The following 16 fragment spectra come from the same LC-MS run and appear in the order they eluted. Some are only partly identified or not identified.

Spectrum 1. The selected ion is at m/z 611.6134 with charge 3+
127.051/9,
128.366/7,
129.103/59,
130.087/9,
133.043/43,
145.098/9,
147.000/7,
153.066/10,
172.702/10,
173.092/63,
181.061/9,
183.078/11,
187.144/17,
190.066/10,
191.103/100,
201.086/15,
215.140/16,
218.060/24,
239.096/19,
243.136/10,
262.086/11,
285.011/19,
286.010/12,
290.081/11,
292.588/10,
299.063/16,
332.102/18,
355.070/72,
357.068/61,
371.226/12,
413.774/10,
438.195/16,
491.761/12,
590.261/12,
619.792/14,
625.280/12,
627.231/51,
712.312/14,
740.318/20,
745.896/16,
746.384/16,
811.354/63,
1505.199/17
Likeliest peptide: C[Carbamidomethyl]GNTGHLAKEC[Carbamidomethyl]TIEATA
Assignment confidence: 90%
PTMs: carbamidomethylation on C1 and carbamidomethylation on C11
Share of listed intensity explained: 50%
Peaks accounted for: 133.043 is a_1, 173.092 is y_2-18, 183.078 is internal EA-18, 187.144 is internal TI-28, 190.066 is a_2, 191.103 is y_2, 201.086 is internal EA, 215.140 is internal TI, 218.060 is b_2, 243.136 is internal IE, 262.086 is internal C[Carbamidomethyl]T, 290.081 is internal EC[Carbamidomethyl], 332.102 is b_3, 627.231 is b_6, 740.318 is b_7, 811.354 is b_8

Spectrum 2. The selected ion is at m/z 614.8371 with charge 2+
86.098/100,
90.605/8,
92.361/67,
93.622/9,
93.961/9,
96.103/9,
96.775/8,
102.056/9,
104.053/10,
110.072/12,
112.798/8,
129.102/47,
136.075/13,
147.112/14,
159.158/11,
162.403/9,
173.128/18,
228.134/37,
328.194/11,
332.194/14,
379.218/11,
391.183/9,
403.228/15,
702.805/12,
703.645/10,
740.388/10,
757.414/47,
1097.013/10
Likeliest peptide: GGIMLPEKAQGK
Assignment confidence: 90%
PTMs: none
Share of listed intensity explained: 57%
Peaks accounted for: 86.098 is immonium L/I, 102.056 is immonium E, 104.053 is immonium M, 129.102 is y_1-18, 147.112 is y_1, 228.134 is b_3, 332.194 is y_3, 379.218 is y_7(2+), 403.228 is y_4, 740.388 is y_7-17, 757.414 is y_7

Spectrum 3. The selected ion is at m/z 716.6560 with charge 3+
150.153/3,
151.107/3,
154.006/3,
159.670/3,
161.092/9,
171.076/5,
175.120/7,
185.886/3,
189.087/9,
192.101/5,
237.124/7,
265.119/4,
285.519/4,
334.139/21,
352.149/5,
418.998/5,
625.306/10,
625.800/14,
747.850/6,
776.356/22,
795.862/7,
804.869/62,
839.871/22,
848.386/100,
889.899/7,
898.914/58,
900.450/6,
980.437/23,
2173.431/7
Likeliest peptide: TSYTSGGGGMGGSMGGGGGTSIRR
Assignment confidence: 90%
PTMs: none
Share of listed intensity explained: 89%
Source protein: Keratin, type II cytoskeletal 8 (LOC106565226, A0A1S3L9R8)
Peaks accounted for: 161.092 is a_2, 171.076 is b_2-18, 175.120 is y_1, 189.087 is b_2, 237.124 is internal YT-28, 265.119 is internal YT, 334.139 is b_3-18, 352.149 is b_3, 625.306 is y_14(2+), 747.850 is y_17(2+), 776.356 is y_18(2+), 795.862 is y_19-18(2+), 804.869 is y_19(2+), 839.871 is y_20-17(2+), 848.386 is y_20(2+), 889.899 is y_21-18(2+), 898.914 is y_21(2+), 900.450 is y_10-17, 980.437 is y_22(2+)

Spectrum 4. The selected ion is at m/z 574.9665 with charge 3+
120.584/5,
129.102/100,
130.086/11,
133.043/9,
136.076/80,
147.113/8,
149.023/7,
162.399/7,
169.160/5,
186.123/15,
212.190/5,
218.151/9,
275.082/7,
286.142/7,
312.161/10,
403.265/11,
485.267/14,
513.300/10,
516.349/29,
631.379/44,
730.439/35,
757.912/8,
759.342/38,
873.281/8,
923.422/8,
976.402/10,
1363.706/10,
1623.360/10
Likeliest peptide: KLENC[Carbamidomethyl]NYAVDLGKAK
Assignment confidence: 99%
PTMs: carbamidomethylation on C5
Share of listed intensity explained: 81%
Source protein: Plastin-3 (LOC106604087, A0ABM3ERR7)
Peaks accounted for: 129.102 is y_1-18, 130.086 is y_1-17, 133.043 is immonium C(cam), 136.076 is immonium Y, 147.113 is y_1, 186.123 is internal GK, 218.151 is y_2, 275.082 is internal NC[Carbamidomethyl], 403.265 is y_4, 485.267 is b_4, 516.349 is y_5, 631.379 is y_6, 730.439 is y_7, 759.342 is b_6, 976.402 is b_8-17

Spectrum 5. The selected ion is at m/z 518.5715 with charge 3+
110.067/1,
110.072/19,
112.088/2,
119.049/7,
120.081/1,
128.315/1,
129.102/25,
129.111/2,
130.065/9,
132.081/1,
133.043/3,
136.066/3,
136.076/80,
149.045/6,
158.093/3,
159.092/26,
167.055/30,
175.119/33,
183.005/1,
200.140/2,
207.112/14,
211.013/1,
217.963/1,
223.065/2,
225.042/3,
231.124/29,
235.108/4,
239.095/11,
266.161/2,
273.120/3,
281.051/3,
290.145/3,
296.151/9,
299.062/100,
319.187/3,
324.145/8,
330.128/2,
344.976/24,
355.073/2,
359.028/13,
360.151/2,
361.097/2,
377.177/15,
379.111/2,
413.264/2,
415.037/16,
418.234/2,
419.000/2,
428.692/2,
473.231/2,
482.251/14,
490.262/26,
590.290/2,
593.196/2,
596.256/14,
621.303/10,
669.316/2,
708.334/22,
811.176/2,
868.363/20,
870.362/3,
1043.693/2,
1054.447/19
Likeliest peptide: YAKHWC[Carbamidomethyl]SMLSDR
Assignment confidence: 99%
PTMs: carbamidomethylation on C6
Share of listed intensity explained: 53%
Peaks accounted for: 110.072 is immonium H, 112.088 is immonium R-17, 133.043 is immonium C(cam), 136.076 is immonium Y, 158.093 is y_1-17, 159.092 is immonium W, 175.119 is y_1, 200.140 is internal AK, 207.112 is a_2, 235.108 is b_2, 266.161 is internal KH, 273.120 is y_2-17, 290.145 is y_2, 296.151 is internal HW-28, 324.145 is internal HW, 360.151 is y_3-17, 361.097 is internal C[Carbamidomethyl]SM-18, 377.177 is y_3, 379.111 is internal C[Carbamidomethyl]SM, 473.231 is y_4-17, 482.251 is b_4-18, 490.262 is y_4, 596.256 is y_9(2+), 621.303 is y_5, 669.316 is b_5-17, 708.334 is y_6, 868.363 is y_7, 1054.447 is y_8

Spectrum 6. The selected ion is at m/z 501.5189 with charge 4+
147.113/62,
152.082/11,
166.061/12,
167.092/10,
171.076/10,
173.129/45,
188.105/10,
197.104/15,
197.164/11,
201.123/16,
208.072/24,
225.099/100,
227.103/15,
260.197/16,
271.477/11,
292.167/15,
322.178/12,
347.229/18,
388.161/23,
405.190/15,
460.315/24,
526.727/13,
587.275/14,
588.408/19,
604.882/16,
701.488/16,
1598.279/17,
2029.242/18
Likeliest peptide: SHYKVGDNADSQIKLSLK
Assignment confidence: 90%
PTMs: none
Share of listed intensity explained: 63%
Peaks accounted for: 147.113 is y_1, 173.129 is internal LS-28, 197.104 is a_2, 201.123 is internal LS, 225.099 is b_2, 260.197 is y_2, 292.167 is internal YK, 347.229 is y_3, 388.161 is b_3, 460.315 is y_4, 588.408 is y_5, 701.488 is y_6

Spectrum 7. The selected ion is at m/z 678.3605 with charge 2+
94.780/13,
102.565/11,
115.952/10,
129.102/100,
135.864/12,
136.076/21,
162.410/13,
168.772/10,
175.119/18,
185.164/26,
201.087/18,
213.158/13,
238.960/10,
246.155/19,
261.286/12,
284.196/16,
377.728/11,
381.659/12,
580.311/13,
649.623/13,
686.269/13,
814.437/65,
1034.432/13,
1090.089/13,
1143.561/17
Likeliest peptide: LVAEEPVSGVEAR
Assignment confidence: 90%
PTMs: none
Share of listed intensity explained: 35%
Source protein: NADH dehydrogenase [ubiquinone] iron-sulfur protein 6, mitochondrial (LOC106570329, A0A1S3M4L8)
Peaks accounted for: 175.119 is y_1, 185.164 is a_2, 213.158 is b_2, 246.155 is y_2, 284.196 is b_3, 814.437 is y_8, 1143.561 is y_11

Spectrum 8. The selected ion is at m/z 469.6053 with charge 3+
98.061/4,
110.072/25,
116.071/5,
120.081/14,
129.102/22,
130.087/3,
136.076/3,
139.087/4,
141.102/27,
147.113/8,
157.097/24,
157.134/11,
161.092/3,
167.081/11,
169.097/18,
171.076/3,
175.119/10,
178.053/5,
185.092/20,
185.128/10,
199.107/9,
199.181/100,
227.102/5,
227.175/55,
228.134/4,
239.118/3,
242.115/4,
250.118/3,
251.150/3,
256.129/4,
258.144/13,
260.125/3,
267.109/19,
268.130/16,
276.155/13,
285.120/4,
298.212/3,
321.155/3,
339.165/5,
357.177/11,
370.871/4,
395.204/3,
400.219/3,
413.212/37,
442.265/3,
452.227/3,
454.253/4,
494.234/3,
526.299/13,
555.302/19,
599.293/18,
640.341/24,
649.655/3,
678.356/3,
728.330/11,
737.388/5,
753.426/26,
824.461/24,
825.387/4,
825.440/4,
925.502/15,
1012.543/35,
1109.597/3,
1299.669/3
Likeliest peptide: ILAPSTALNIHEK
Assignment confidence: 99%
PTMs: none
Share of listed intensity explained: 80%
Peaks accounted for: 110.072 is immonium H, 129.102 is y_1-18, 130.087 is y_1-17, 141.102 is internal AP-28, 147.113 is y_1, 157.097 is internal PS-28, 157.134 is internal LA-28, 167.081 is internal PS-18, 169.097 is internal AP, 185.092 is internal PS, 185.128 is internal LA, 199.181 is a_2, 227.175 is b_2, 228.134 is internal LN, 242.115 is internal STA-18, 251.150 is internal IH, 256.129 is internal APS, 258.144 is y_2-18, 260.125 is internal STA, 267.109 is internal HE, 276.155 is y_2, 298.212 is b_3, 357.177 is internal APST, 395.204 is y_3-18, 400.219 is internal TALN, 413.212 is y_3, 454.253 is y_8-18(2+), 494.234 is internal NIHE, 526.299 is y_4, 555.302 is y_10(2+), 640.341 is y_5, 753.426 is y_6, 824.461 is y_7, 925.502 is y_8, 1012.543 is y_9, 1109.597 is y_10

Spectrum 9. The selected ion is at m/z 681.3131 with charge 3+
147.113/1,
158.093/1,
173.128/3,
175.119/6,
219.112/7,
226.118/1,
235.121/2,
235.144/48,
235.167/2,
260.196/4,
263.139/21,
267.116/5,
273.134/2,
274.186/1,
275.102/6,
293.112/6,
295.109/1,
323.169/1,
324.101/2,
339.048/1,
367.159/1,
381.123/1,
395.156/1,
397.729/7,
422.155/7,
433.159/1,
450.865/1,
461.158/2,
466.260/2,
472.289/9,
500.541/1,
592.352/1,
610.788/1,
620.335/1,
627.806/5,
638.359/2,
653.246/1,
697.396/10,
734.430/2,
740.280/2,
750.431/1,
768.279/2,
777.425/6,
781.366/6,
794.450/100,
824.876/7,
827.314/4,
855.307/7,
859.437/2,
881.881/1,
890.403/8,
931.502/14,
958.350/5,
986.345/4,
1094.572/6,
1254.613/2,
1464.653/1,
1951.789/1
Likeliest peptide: VYMSSGYC[Carbamidomethyl]YHPPQPTVR
Assignment confidence: 99%
PTMs: carbamidomethylation on C8
Share of listed intensity explained: 77%
Source protein: Bryoporin isoform X2 (LOC106601040, A0A1S3R8D0)
Peaks accounted for: 158.093 is y_1-17, 175.119 is y_1, 226.118 is internal PQ, 235.121 is internal HP, 235.144 is a_2, 263.139 is b_2, 267.116 is internal YM-28, 274.186 is y_2, 295.109 is internal YM, 323.169 is internal PPQ, 324.101 is internal YC[Carbamidomethyl], 381.123 is internal GYC[Carbamidomethyl], 395.156 is internal SSGY, 397.729 is y_7(2+), 461.158 is internal C[Carbamidomethyl]YH, 466.260 is y_8(2+), 472.289 is y_4, 620.335 is internal PPQPTV, 627.806 is y_10(2+), 697.396 is y_6, 777.425 is y_7-17, 781.366 is y_13(2+), 794.450 is y_7, 824.876 is y_14(2+), 881.881 is y_15-17(2+), 890.403 is y_15(2+), 931.502 is y_8, 1094.572 is y_9, 1254.613 is y_10

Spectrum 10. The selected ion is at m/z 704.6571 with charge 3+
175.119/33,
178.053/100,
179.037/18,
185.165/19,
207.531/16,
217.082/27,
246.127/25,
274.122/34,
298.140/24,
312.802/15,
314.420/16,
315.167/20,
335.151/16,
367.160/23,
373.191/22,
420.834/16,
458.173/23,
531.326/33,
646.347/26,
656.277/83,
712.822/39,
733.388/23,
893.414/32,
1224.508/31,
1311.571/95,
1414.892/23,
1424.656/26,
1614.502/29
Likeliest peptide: ESVC[Carbamidomethyl]IVLSDDTC[Carbamidomethyl]SDEKVR
Assignment confidence: 99%
PTMs: carbamidomethylation on C4 and carbamidomethylation on C12
Share of listed intensity explained: 53%
Source protein: Transitional endoplasmic reticulum ATPase (LOC106585012, A0A1S3PEV6)
Peaks accounted for: 175.119 is y_1, 217.082 is b_2, 246.127 is internal C[Carbamidomethyl]I-28, 274.122 is internal C[Carbamidomethyl]I, 298.140 is b_3-18, 315.167 is y_5-17(2+), 373.191 is internal VC[Carbamidomethyl]I, 458.173 is b_4-18, 531.326 is y_4, 646.347 is y_5, 656.277 is y_11(2+), 712.822 is y_12(2+), 733.388 is y_6, 893.414 is y_7, 1224.508 is y_10

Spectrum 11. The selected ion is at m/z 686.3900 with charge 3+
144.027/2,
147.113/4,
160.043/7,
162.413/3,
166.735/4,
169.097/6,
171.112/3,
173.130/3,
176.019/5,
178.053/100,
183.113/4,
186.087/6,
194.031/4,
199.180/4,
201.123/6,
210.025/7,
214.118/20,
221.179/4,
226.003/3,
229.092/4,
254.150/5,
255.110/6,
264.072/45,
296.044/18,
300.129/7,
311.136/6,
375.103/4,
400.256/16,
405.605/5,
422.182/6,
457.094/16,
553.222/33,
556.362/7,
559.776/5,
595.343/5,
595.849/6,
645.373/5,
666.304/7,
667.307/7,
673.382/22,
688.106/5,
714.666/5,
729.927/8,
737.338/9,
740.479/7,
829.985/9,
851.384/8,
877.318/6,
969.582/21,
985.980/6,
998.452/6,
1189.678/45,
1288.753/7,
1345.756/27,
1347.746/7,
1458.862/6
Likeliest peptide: VNNASLIGVGYTQALRPGVK
Assignment confidence: 99%
PTMs: none
Share of listed intensity explained: 37%
Peaks accounted for: 147.113 is y_1, 214.118 is b_2, 254.150 is internal PGV, 300.129 is internal NNA, 311.136 is b_3-17, 400.256 is y_4, 556.362 is y_5, 595.343 is y_11(2+), 595.849 is y_11(2+) iso1, 673.382 is y_13(2+), 729.927 is y_14(2+), 740.479 is y_7, 829.985 is y_16(2+), 969.582 is y_9, 1189.678 is y_11, 1288.753 is y_12, 1345.756 is y_13, 1458.862 is y_14

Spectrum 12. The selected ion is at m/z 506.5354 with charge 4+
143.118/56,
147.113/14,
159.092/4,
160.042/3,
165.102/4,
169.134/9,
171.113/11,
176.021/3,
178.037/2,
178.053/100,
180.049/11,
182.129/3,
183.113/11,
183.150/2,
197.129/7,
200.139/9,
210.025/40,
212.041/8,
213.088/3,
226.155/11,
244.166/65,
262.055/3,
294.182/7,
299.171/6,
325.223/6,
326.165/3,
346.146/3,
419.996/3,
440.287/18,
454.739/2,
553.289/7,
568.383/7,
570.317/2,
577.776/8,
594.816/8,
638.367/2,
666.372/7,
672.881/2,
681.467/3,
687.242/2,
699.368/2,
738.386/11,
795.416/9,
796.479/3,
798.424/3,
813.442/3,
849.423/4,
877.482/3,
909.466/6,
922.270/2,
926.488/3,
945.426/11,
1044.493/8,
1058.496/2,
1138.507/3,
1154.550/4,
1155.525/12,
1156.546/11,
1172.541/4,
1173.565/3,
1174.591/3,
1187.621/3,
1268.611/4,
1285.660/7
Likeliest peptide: GLQVWRIENMDLKPVPK
Assignment confidence: 99%
PTMs: none
Share of listed intensity explained: 36%
Source protein: Macrophage-capping protein (LOC106598932, A0A1S3QZ97)
Peaks accounted for: 143.118 is a_2, 147.113 is y_1, 159.092 is immonium W, 171.113 is b_2, 226.155 is y_2-18, 244.166 is y_2, 294.182 is internal PVP, 299.171 is b_3, 325.223 is y_3-18, 440.287 is y_4, 568.383 is y_5, 570.317 is internal QVWR, 681.467 is y_6, 813.442 is y_13(2+)

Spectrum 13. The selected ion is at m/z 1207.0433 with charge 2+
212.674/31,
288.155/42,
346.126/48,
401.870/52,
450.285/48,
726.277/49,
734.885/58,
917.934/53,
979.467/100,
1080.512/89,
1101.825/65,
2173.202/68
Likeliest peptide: SVTEDVEEDESITPDVVDSYGK
Assignment confidence: 60%
Peaks accounted for: 288.155 is b_3, 346.126 is internal TED, 979.467 is y_9, 1080.512 is y_10

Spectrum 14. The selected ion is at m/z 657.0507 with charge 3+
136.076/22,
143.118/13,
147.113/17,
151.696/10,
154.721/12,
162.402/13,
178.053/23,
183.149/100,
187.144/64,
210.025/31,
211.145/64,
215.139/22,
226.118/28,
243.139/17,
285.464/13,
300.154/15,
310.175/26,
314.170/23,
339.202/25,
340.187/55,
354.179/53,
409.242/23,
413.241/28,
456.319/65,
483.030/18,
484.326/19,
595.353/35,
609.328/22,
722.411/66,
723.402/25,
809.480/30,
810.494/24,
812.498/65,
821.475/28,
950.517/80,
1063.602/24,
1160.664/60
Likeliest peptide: TLKLPGAQPLEVLEAVYK
Assignment confidence: 99%
PTMs: none
Share of listed intensity explained: 75%
Peaks accounted for: 136.076 is immonium Y, 147.113 is y_1, 183.149 is internal LP-28, 187.144 is a_2, 211.145 is internal LP, 215.139 is b_2, 226.118 is internal QP, 300.154 is internal EAV, 310.175 is y_2, 314.170 is internal LEA, 339.202 is internal QPL, 340.187 is internal PLE, 354.179 is internal PGAQ, 409.242 is y_3, 413.241 is internal VLEA, 456.319 is b_4, 609.328 is y_5, 722.411 is y_6, 809.480 is b_8, 821.475 is y_7, 950.517 is y_8, 1063.602 is y_9, 1160.664 is y_10

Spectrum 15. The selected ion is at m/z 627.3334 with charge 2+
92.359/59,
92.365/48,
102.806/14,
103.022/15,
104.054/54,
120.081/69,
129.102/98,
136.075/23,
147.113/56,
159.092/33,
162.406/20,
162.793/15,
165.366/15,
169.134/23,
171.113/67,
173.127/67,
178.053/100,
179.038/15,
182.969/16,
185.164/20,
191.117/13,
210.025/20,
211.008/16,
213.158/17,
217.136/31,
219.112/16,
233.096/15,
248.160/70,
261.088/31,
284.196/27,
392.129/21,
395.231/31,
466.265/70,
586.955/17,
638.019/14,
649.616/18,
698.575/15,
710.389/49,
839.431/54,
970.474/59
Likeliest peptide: LGLMEMIAFTK
Assignment confidence: 99%
PTMs: none
Share of listed intensity explained: 56%
Peaks accounted for: 104.054 is immonium M, 120.081 is immonium F, 129.102 is y_1-18, 147.113 is y_1, 171.113 is b_2, 191.117 is internal AF-28, 219.112 is internal AF, 233.096 is internal ME-28, 248.160 is y_2, 261.088 is internal ME, 284.196 is b_3, 392.129 is internal MEM, 395.231 is y_3, 466.265 is y_4, 710.389 is y_6, 839.431 is y_7, 970.474 is y_8

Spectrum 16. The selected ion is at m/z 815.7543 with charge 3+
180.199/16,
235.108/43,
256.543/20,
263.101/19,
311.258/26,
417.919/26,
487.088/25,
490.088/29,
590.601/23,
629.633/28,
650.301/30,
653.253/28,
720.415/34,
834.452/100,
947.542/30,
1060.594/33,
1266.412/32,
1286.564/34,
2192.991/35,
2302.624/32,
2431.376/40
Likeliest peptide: DFFNEKYGGLDVLINNAGIAFK
Assignment confidence: 90%
PTMs: none
Share of listed intensity explained: 47%
Peaks accounted for: 235.108 is a_2, 263.101 is b_2, 653.253 is b_5, 720.415 is y_7, 834.452 is y_8, 947.542 is y_9, 1060.594 is y_10, 1286.564 is b_11

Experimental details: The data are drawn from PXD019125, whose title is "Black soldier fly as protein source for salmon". Sample: Salmo salar. The enzyme used for digestion was trypsin. The spectra come from Q Exactive, and fragmentation was by HCD.